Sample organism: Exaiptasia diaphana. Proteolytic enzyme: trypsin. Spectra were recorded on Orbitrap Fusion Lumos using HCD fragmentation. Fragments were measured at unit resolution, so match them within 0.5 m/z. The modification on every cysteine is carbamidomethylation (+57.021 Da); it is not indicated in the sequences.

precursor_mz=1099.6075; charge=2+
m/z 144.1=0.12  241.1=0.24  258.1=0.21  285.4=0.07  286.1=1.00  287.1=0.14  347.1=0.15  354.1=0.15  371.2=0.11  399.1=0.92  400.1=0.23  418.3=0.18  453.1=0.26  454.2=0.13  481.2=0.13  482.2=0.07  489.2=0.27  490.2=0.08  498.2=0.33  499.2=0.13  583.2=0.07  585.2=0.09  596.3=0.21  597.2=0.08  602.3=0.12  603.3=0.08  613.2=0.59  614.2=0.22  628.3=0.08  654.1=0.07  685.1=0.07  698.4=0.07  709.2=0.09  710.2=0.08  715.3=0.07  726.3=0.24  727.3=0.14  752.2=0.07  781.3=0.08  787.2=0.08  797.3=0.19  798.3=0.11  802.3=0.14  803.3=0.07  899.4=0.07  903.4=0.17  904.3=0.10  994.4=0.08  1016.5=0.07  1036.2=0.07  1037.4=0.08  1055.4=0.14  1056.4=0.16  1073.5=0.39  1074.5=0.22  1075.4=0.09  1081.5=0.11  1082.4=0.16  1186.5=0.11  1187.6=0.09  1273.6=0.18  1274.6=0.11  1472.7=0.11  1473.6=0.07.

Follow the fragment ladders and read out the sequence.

The 2+ precursor ion, m/z 1099.6075, has neutral mass 2197.200 Da.

y ions read from the C-terminal end; the starting point is water plus a proton (19.018):
y(n) 347.1: +328.1 = an unread stretch
y(n) 418.3: +71.2 = A
y(n) 489.2: +70.9 = A
y(n) 602.3: +113.1 = L/I
y(n) 715.3: +113.0 = L/I
y(n) 802.3: +87.0 = S
y(n) 903.4: +101.1 = T
y(n) 1016.5: +113.1 = L/I
y(n) 1073.5: +57.0 = G
y(n) 1186.5: +113.0 = L/I
y(n) 1273.6: +87.1 = S
y(n) 1472.7: +199.1 = maybe A + K/Q; order not shown
The last y ion falls 725.5 short of MH+, which corresponds to an unread stretch

For the b series, read from the N-terminus and start from a proton (1.007):
b(n) 286.1: +285.1 = maybe E + R, or V + W; order not shown
b(n) 399.1: +113.0 = L/I
b(n) 498.2: +99.1 = V
b(n) 613.2: +115.0 = D
b(n) 726.3: +113.1 = L/I
b(n) 797.3: +71.0 = A

Joining the ladders at b 797.3 and y 1273.6: 128.3 = K/Q

Putting the steps together: [gap 285.1]LVDLA(K/Q)SLGLTSLLAA[gap 328.1]. This is not a full sequence. Leu and Ile weigh the same, so both are written L.

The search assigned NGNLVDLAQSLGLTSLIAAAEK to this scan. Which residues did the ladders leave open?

285.1 Da is NGN, whose residues add up to 285.107.
328.1 Da is AEK, whose residues add up to 328.175.
The peptide's calculated mass is 2197.195 Da.

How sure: almost certain
Peak identities: b3 at 286.1, b4 at 399.1, b6 at 613.2, y11 at 1073.5, b5 at 498.2, y5 at 489.2, b7 at 726.3, y11 isotope at 1074.5, b6 isotope at 614.2, a3 or y2-H2O at 258.1, b6-NH3 at 596.3, b8 at 797.3, y4 at 418.3, y13 at 1273.6, y9 at 903.4, y3 at 347.1, y8 at 802.3, b7 isotope at 727.3, b5-NH3 at 481.2, b5 isotope at 499.2, y6 at 602.3, a2 at 144.1, b8 isotope at 798.3, y13 isotope at 1274.6, y12 at 1186.5, a4 at 371.2, y15 at 1472.7, y9 isotope at 904.3, a6 or y6-NH3 at 585.2, b7-NH3 at 709.2, y12 isotope at 1187.6, b10-H2O at 994.4, b6-NH3 isotope at 597.2, y5 isotope at 490.2, y13-H2O++ at 628.3, y7 at 715.3, y10 at 1016.5, y8 isotope at 803.3, y15 isotope at 1473.6